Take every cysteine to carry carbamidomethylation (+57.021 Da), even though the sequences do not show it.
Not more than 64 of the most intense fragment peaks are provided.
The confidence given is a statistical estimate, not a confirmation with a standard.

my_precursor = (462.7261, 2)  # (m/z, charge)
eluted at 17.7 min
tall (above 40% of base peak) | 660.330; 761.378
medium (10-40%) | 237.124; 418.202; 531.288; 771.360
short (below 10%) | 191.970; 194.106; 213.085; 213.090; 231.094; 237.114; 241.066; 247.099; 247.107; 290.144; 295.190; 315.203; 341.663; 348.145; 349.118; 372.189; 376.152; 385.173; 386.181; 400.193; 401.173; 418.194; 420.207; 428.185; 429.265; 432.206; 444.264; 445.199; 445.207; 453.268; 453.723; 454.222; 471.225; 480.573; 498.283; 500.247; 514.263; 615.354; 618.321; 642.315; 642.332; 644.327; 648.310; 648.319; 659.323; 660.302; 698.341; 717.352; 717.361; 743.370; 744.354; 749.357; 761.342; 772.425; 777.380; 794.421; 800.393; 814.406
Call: YTEIQDR - near certain, 99%
Modified residues: none
Formula: C39H61N11O15
Mass error: +3.0 ppm
Explained intensity: 65%
Backbone bonds with an ion: 5 of 6
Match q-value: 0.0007
Species: Candidatus Lokiarchaeum
Precursor neutral mass: 923.438 Da
Order not shown by the fragments: D6-R7
Fragment matches:
290.144,y2
418.202,y3
531.288,y4
660.330,y5
761.378,y6
400.193,y3-H2O
401.173,y3-NH3
514.263,y4-NH3
642.315,y5-H2O
743.370,y6-H2O
744.354,y6-NH3
372.189,y6-H2O 2+
247.107,b2-H2O
376.152,b3-H2O
237.124,a2
453.723,parent-H2O 2+

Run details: Source species: Candidatus Lokiarchaeum ossiferum. Recorded for this sample: material: formaldehyde-crosslinked cell lysate; treatment: anti-Lokiactin antibody pull-down; extract: immunoprecipitation, on-bead digest. Enzymatic digestion was performed using trypsin. Tandem mass spectra were obtained on timsTOF HT.